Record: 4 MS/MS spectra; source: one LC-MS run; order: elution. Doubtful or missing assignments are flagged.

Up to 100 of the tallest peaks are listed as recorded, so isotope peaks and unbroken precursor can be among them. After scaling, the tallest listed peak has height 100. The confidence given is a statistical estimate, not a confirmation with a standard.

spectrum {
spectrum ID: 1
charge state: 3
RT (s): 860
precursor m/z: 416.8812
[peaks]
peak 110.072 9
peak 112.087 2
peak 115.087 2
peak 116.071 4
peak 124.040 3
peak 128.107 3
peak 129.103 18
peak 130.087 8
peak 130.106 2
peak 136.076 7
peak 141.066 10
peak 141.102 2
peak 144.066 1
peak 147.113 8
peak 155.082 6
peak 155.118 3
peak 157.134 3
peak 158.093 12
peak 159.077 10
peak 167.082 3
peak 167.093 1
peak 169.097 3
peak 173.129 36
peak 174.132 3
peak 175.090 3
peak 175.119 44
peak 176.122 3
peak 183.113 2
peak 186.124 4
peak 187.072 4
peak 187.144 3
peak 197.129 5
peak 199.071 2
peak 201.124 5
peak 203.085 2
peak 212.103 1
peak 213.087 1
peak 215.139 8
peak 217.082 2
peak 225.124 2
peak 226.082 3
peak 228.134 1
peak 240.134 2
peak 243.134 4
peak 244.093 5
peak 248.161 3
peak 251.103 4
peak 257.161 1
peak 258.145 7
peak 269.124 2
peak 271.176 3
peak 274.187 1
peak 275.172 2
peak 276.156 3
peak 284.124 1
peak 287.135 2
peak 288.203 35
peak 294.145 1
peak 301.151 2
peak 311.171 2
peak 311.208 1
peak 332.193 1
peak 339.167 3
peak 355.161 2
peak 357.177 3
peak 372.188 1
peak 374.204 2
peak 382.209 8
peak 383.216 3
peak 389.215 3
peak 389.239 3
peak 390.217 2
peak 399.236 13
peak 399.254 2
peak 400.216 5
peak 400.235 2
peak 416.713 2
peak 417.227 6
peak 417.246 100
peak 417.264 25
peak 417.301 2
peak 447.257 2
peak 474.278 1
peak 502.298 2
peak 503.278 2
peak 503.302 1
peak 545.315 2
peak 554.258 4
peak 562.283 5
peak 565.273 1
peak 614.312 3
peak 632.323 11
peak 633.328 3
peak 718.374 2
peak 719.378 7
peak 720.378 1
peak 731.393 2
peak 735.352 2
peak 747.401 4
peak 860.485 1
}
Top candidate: GEMAIK(cam)DAQTK, probability 40%
Marked peaks: 129.103 y1-H2O, 159.077 a2, 147.113 y1, 130.087 y1-NH3, 562.283 y5, 747.401 y6, 116.071 y2-NH3^2+, 187.072 b2, 248.161 y2, 447.257 y4, 374.204 y6^2+, 130.106 y1-H2O isotope, 860.485 y7

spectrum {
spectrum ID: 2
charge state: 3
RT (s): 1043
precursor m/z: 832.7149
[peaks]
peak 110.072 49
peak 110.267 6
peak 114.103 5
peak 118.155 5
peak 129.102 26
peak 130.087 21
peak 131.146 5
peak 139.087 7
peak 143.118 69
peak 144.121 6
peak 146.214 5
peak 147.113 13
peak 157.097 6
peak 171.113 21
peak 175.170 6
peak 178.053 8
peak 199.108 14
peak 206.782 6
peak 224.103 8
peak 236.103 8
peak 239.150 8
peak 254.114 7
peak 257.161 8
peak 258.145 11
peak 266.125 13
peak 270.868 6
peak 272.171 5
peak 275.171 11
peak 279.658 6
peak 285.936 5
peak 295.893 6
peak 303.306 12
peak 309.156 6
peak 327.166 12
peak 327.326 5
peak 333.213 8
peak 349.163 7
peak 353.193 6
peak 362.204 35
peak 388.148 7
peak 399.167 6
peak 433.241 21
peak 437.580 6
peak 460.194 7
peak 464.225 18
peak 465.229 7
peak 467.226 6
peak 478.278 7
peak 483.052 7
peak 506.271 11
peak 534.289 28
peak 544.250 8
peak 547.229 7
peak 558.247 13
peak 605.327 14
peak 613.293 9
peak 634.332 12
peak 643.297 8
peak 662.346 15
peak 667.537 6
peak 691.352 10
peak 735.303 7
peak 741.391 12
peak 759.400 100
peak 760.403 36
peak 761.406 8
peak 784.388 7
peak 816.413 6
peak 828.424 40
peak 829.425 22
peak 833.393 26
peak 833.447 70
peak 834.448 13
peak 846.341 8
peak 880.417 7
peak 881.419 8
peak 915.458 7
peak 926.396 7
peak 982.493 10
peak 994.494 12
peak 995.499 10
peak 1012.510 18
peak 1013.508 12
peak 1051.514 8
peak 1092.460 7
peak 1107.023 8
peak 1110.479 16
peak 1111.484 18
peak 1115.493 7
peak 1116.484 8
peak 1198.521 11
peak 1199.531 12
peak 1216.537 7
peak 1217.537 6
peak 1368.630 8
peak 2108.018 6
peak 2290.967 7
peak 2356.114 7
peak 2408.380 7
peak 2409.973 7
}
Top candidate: GLPTHQGPGHSSETPSS(ph)PGATASQK, probability 95%
Modified residues: phosphorylation on S17
Order not fixed by the main ion series: G1-L2, P3-H5, P8-H10, S11-E13, P15-S16
Marked peaks: 759.400 y8, 143.118 a2, 110.072 immonium H, 828.424 y9-H3PO4, 760.403 y8 isotope, 362.204 y3, 534.289 y5, 129.102 y1-H2O, 829.425 y9-H3PO4 isotope, 171.113 b2, 130.087 y1-NH3, 433.241 y4, 464.225 PTHQ internal, 1012.510 y11-H3PO4, 1111.484 b23^2+, 1110.479 y11, 662.346 y7, 199.108 PT internal, 605.327 y6, 147.113 y1, 266.125 HQ internal, 1013.508 y11-H3PO4 isotope, 327.166 PGAT internal, 634.332 b6, 741.391 y8-H2O, 275.171 y2, 258.145 y2-NH3, 506.271 b5, 691.352 b7, 982.493 b10, 643.297 b13^2+, 761.406 y8 2nd isotope, 1368.630 b14-H2O, 257.161 y2-H2O, 1051.514 b11-H2O, 926.396 y9, 478.278 a5, 915.458 y10-H3PO4, 465.229 PTHQ internal isotope, 547.229 y11-NH3^2+, 349.163 GPGH internal, 309.156 b6-NH3^2+, 144.121 a2 isotope

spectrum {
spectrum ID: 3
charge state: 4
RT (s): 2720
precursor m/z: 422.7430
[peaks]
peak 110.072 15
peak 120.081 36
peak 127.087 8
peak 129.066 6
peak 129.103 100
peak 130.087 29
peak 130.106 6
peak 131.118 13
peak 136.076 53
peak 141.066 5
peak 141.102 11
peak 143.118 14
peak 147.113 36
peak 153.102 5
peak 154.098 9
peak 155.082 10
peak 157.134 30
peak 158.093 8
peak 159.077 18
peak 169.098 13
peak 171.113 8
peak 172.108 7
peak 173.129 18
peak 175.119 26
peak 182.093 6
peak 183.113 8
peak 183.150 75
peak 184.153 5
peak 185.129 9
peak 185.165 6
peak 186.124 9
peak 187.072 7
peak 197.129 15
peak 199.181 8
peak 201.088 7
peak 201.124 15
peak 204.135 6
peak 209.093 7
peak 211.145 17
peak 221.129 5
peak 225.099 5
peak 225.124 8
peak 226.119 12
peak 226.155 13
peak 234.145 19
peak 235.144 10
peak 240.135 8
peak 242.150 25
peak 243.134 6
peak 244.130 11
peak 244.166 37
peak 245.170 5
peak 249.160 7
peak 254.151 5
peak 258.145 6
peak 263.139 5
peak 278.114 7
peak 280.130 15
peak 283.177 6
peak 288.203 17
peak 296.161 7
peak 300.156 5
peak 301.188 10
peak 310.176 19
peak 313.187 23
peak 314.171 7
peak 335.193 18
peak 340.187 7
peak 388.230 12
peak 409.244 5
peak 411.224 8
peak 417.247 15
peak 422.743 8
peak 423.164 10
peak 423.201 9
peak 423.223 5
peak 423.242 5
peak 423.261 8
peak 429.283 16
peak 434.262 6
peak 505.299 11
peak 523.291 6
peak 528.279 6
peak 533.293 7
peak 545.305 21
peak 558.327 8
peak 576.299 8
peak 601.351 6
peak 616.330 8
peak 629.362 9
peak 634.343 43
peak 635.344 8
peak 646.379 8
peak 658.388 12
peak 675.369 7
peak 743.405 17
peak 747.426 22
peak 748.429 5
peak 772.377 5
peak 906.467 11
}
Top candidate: IQALLDKYNAEK(cam)PK, probability 75%
Marked peaks: 129.103 y1-H2O, 136.076 immonium Y, 244.166 y2, 147.113 y1, 130.087 y1-NH3, 242.150 b2, 313.187 b3, 743.405 y6, 429.283 y3, 226.155 y2-H2O, 906.467 y7, 629.362 y5, 225.124 b2-NH3, 422.743 precursor^4+, 558.327 y4, 296.161 b3-NH3, 130.106 y1-H2O isotope, 245.170 y2 isotope, 409.244 b4-NH3

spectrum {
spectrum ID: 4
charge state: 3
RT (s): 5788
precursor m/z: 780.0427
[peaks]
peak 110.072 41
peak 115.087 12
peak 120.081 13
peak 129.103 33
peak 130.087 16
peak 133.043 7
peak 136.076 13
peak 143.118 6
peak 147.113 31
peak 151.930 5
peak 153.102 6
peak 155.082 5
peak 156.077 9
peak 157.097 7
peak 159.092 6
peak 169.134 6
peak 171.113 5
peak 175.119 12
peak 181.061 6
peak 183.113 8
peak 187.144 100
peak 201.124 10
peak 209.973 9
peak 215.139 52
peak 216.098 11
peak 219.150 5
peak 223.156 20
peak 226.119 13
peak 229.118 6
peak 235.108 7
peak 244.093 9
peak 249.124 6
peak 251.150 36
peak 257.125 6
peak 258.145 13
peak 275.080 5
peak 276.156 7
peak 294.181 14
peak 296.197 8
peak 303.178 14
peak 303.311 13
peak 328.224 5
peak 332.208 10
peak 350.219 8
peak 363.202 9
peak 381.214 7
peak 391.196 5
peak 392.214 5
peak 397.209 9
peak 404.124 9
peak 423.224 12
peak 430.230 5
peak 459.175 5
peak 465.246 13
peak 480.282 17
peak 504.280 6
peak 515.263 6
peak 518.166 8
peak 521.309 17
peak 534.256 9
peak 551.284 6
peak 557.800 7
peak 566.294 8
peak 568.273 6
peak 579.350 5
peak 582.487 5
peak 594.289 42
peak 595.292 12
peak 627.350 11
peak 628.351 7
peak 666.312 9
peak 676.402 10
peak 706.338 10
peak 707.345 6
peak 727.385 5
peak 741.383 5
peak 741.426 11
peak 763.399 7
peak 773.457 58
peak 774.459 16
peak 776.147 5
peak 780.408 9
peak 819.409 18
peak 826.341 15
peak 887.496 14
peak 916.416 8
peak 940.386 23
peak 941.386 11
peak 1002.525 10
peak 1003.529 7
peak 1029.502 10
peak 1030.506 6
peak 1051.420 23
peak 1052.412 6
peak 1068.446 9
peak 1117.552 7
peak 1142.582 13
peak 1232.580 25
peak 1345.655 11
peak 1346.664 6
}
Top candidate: HLVDEPQN(-nh3)LIKQNC(cam)DQFEK, probability 70%
Marked peaks: 594.289 b5, 110.072 immonium H, 251.150 b2, 129.103 y1-H2O, 147.113 y1, 1051.420 y8-NH3, 940.386 y7, 223.156 a2, 130.087 y1-NH3, 826.341 y6, 465.246 b4, 120.081 immonium F, 258.145 y2-H2O, 1142.582 b10, 423.224 y3, 595.292 b5 isotope, 941.386 y7 isotope, 332.208 b3-H2O, 1029.502 b9, 534.256 y4-NH3, 1068.446 y8, 404.124 C(cam)DQ internal, 666.312 y5, 566.294 a5, 518.166 QNC(cam)D internal, 350.219 b3, 916.416 b8, 276.156 y2, 133.043 immonium C(cam), 1030.506 b9 isotope, 551.284 y4

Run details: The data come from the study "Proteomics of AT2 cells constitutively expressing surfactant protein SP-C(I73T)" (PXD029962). Taxon: Mus musculus. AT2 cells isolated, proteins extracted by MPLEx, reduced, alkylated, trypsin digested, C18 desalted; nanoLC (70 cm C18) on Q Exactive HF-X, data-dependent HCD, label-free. Sample conditions: strain: C57BL/6J; material: isolated lung alveolar type 2 cells; genotype: wild type (WT/CreERT). Peptides were produced with trypsin as the protease. Fragmentation used: HCD.